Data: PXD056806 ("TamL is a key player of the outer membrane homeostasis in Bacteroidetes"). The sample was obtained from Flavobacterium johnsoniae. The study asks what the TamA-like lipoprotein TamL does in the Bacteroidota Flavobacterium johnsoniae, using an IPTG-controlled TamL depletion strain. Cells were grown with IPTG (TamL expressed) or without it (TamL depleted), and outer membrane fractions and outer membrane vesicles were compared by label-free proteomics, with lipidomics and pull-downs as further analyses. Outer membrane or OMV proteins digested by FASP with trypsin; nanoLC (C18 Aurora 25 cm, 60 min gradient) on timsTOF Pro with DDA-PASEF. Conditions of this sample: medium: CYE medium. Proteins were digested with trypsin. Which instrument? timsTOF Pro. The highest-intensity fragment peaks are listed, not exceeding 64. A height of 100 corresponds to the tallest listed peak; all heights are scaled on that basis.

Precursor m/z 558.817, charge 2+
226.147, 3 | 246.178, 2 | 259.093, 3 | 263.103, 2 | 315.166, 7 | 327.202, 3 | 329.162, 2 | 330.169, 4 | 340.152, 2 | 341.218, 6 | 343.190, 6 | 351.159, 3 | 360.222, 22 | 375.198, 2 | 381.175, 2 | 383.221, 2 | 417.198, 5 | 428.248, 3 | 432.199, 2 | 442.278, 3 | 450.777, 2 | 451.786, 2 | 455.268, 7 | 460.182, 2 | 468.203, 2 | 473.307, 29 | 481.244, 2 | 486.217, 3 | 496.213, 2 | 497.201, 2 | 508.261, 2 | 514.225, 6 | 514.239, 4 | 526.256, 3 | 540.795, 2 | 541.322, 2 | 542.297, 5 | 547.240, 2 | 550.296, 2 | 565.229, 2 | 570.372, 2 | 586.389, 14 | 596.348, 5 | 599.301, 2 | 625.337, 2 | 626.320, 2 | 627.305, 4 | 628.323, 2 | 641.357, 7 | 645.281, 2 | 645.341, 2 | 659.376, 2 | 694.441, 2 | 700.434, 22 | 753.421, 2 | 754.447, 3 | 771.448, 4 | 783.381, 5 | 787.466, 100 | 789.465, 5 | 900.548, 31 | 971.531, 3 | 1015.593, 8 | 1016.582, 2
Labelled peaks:
mz,ion
246.178,y2
315.166,ISN internal
327.202,INV internal
330.169,b3
341.218,NII internal
360.222,y3
417.198,b4
428.248,ISNI internal
450.777,y8^2
473.307,y4
550.296,precursor-NH3^2
586.389,y5
626.320,b6-H2O
627.305,b6-NH3
700.434,y6
787.466,y7
900.548,y8
1015.593,y9
First choice: TDISNIINVK
P(correct): 99%
Mods: none; Elemental formula: C48H85N13O17; Intensity explained: 66%; Cleavages seen: 8 of 9; Organism: Flavobacterium johnsoniae; Cleavage: one end was not made by the enzyme; Residues whose order the peaks leave open: V9-K10